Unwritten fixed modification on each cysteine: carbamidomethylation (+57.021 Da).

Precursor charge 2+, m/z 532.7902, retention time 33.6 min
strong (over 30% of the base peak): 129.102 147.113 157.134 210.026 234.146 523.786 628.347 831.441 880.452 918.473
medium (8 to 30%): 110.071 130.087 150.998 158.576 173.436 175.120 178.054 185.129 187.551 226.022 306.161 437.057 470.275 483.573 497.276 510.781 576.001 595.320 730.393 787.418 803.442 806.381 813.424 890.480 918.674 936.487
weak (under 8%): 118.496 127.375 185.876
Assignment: ALERPYTSK
Assignment confidence: confident
PTMs: none; Molecular formula: C47H77N13O15; Calculated mass: 1063.5662 Da; Error: -0.3 ppm; Cleavages seen: 6 of 8; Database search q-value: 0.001; Protein: N-acetylneuraminate-9-phosphate synthase (NANS, Q9NR45); Organism: Homo sapiens; Observed mass: 1063.566 Da; Residues whose order the peaks leave open: E3-R4, P5-Y6
Assigned peaks: {"y1-H2O": 129.102, "y7": 880.452, "b7": 831.441, "y1": 147.113, "precursor-H2O++": 523.786, "b8": 918.473, "y2": 234.146, "a2": 157.134, "b7-H2O": 813.424, "a8": 890.480, "b4": 470.275, "y1-NH3": 130.087, "b6": 730.393, "a7": 803.442, "y8++": 497.276, "b2": 185.129}

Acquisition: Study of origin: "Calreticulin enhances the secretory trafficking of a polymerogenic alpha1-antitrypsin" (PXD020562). This sample is of Homo sapiens origin. The sample: strain: Huh7.5; material: hepatoma cells; treatment: transfected with eYFP-ATZ; extract: GFP-Trap pull-down of eYFP-ATZ. The enzyme used for digestion was trypsin. Peptides were fragmented with HCD.